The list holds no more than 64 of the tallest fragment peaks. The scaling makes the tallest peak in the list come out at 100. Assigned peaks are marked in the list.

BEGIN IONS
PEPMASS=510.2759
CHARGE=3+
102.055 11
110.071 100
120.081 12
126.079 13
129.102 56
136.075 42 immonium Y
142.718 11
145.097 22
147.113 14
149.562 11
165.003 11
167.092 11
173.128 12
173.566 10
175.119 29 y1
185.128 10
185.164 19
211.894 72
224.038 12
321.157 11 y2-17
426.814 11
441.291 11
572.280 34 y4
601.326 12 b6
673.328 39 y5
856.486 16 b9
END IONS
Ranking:
1. KTVTNGAALTAYYR	fairly high, 90%
Molecular formula: C68H109N19O21
Calculated mass: 1527.8045 Da
Cleavages seen: 4 of 13
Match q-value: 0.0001
Source protein: Surfactin synthase subunit 1 (srfAA, P27206)
Position in protein: 676-689
Species: Bacillus subtilis
Neutral mass: 1527.806 Da

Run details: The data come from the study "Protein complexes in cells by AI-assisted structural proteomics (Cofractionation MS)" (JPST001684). The sample derives from Bacillus subtilis subsp. subtilis str. 168. Sample conditions: strain: 168. Cleavage enzyme: trypsin. Run on Q Exactive.